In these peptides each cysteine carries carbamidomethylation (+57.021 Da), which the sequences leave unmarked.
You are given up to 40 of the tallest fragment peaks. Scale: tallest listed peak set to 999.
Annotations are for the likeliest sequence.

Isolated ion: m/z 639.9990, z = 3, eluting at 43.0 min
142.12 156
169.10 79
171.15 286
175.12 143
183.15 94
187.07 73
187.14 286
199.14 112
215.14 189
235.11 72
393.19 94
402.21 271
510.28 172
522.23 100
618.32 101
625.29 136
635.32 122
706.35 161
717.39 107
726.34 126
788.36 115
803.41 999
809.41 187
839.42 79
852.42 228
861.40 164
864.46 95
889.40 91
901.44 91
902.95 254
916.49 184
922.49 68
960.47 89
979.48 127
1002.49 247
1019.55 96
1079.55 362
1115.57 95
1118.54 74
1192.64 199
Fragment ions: 175.12 (y1 +R), 393.19 (y3 +SM), 522.23 (y4 +E), 635.32 (y5 +L), 706.35 (y6 +A), 803.41 (y7 +P), 402.21 (y7++), 916.49 (y8 +I), 1079.55 (y9 +Y), 1192.64 (y10 +L), 852.42 (y15++), 902.95 (y16++ +T), 215.14 (b2 +IT), 726.34 (b7), 839.42 (b8 +L), 1002.49 (b9 +Y), 1115.57 (b10 +I), 187.14 (a2), 169.10 (PA internal)
Top hit: ITGTDTHLYIPALESMR
Est. probability: 0.99
Alternative assignments: -
Modifications: none | Elemental formula: C84H136N22O27S | Precursor error: +4.5 ppm | Bonds covered: 11 of 16 | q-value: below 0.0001 | From protein: 26S proteasome non-ATPase regulatory subunit 2 (NEZAVI_LOCUS13276, A0A9P0MVE6) | Neutral mass: 1916.975 Da | Order taken from the database: G3-H7, S15-M16

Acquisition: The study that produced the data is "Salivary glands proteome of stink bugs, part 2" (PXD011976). Sample source (organism): Nezara viridula. Recorded for this sample: material: salivary glands; sex and stage: mature female; extract: soluble protein extract, trypsin digest. The peptides come from proteins digested with trypsin. The mass spectrometer was Q Exactive Plus.